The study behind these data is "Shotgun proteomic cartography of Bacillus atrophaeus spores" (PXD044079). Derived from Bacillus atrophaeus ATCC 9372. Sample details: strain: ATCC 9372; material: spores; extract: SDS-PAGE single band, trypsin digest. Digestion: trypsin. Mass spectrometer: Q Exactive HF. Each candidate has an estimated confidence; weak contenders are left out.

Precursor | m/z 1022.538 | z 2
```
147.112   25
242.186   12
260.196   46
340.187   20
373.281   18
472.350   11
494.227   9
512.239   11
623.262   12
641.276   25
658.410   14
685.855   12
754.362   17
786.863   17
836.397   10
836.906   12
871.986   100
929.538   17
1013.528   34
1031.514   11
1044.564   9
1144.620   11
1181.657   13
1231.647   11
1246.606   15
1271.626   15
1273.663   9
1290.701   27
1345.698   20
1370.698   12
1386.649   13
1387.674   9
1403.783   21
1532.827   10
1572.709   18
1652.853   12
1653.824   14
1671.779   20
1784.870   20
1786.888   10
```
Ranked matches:
#1 EGDPLEIFVDRDGEVILK [almost certain, 99%]
Theoretical neutral mass: 2043.0524 Da | Share of listed intensity explained: 78% | Bonds covered: 12 of 17 | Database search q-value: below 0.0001 | Protein: Transcriptional regulator for sigma-G-dependent genes (BATR1942_18890, A0ABM5M3G8) | Location: 30-47 | Protein's organism: Bacillus atrophaeus | Precursor neutral mass: 2043.061 Da | Order not shown by the fragments: E1-D3, P4-L5, F8-V9, G13-E14
Annotation:
| m/z | ion |
|---|---|
| 871.986 | y15++ |
| 260.196 | y2 |
| 1013.528 | p-H2O++ |
| 1290.701 | y11 |
| 641.276 | b6 |
| 147.112 | y1 |
| 1403.783 | y12 |
| 1784.870 | b16 |
| 1671.779 | b15 |
| 340.187 | int(PLE) |
| 1572.709 | b14 |
| 373.281 | y3 |
| 754.362 | b7 |
| 786.863 | b14++ |
| 929.538 | y8 |
| 1271.626 | b11 |
| 658.410 | y6 |
| 1386.649 | b12 |
| 242.186 | y2-H2O |
| 623.262 | b6-H2O |
| 512.239 | b5 |
| 472.350 | y4 |
| 1532.827 | y13 |
| 836.397 | b15++ |
| 1273.663 | y11-NH3 |
| 1044.564 | y9 |
| 494.227 | b5-H2O |